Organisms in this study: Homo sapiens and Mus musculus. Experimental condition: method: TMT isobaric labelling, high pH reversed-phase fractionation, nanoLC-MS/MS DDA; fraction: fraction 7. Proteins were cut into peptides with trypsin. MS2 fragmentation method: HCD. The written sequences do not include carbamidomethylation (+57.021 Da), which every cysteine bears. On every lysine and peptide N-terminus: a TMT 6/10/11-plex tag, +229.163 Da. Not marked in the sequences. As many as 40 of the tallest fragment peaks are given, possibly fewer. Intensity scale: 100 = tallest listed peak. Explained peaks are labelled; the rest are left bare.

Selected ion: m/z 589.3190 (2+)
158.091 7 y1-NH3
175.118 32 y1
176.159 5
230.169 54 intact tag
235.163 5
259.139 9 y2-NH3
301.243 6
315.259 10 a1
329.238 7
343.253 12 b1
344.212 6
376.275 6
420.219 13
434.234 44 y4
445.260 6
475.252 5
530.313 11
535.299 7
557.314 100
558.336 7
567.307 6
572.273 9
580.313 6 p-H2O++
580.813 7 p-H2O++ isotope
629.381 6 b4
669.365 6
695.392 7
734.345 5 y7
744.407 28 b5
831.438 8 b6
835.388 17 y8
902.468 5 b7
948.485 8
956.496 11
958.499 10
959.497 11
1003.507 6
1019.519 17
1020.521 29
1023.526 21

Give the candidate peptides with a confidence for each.
* ITNADSATR	almost certain, 99%

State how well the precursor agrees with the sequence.
Against the calculated m/z of 589.3224, the error is -5.7 ppm.

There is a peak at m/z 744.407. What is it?
The signal at m/z 744.407 corresponds to b5, namely the first 5 residues (ITNAD), charge 1+.

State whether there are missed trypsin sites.
It has none.

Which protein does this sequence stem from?
Stomatin (STOM, P27105, Homo sapiens), residues 136 to 144; it is shared, with other genes numbering 1.